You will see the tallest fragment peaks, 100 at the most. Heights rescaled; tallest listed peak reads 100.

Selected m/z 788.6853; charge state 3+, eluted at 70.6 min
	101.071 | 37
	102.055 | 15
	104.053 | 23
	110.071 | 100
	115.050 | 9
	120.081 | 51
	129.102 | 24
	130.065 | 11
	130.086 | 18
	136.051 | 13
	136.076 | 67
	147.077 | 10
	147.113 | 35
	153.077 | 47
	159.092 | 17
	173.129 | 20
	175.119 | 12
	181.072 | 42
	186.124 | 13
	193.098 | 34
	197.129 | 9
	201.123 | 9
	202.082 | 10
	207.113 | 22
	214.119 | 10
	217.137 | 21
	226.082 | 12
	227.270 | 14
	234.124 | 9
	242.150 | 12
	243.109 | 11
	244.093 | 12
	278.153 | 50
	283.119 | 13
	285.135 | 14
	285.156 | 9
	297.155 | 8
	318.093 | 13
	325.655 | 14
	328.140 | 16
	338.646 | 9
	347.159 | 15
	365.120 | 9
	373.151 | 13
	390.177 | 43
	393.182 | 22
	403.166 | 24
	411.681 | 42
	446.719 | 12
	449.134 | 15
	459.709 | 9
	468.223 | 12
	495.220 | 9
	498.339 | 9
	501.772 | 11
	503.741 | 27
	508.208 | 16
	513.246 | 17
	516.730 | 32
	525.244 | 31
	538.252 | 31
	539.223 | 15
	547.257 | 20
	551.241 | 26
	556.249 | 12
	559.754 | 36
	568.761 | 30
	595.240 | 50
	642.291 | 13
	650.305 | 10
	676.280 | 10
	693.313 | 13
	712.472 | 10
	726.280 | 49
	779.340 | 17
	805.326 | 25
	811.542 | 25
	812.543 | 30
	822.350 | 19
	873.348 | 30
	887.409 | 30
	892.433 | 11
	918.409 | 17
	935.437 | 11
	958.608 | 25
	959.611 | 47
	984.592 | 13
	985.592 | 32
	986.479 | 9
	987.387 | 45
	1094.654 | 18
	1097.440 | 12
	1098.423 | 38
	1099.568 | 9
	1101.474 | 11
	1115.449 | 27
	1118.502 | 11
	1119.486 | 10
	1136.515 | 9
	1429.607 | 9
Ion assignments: [(101.071, "imm Q"), (102.055, "imm E"), (104.053, "imm M"), (110.071, "imm H"), (120.081, "imm F"), (129.102, "y(1)-H2O"), (130.086, "y(1)-NH3"), (147.113, "y(1)"), (153.077, "a(1)"), (173.129, "int SI-CO"), (181.072, "b(1)"), (201.123, "int SI"), (202.082, "int NS"), (242.150, "int IQ"), (243.109, "int QN"), (278.153, "y(2)"), (318.093, "int SDD"), (328.140, "b(2)"), (347.159, "b(5)++"), (390.177, "int QNF"), (393.182, "y(3)"), (411.681, "b(6)++"), (449.134, "int MSDD"), (468.223, "b(7)++"), (495.220, "int IDHE"), (508.208, "y(4)"), (513.246, "int FIDH"), (516.730, "b(8)-NH3++"), (525.244, "b(8)++"), (556.249, "b(4)"), (559.754, "b(9)-H2O++"), (568.761, "b(9)++"), (595.240, "y(5)"), (693.313, "b(5)"), (726.280, "y(6)"), (822.350, "b(6)"), (873.348, "y(7)"), (935.437, "b(7)"), (987.387, "y(8)"), (1097.440, "y(9)-H2O"), (1098.423, "y(9)-NH3"), (1115.449, "y(9)"), (1118.502, "b(9)-H2O"), (1119.486, "b(9)-NH3"), (1136.515, "b(9)"), (1429.607, "y(12)")]
Peptide call: [Carbamyl]-HFIDHEINSIQNFMSDDMK
Match confidence: very likely, 85%
Elemental formula: C101H150N28O34S2
Precursor mass error: +1.3 ppm
Bonds covered: 17 of 18
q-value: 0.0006
Observed mass: 2363.034 Da

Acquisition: Enzyme used for proteolysis: trypsin. Fragmentation | HCD.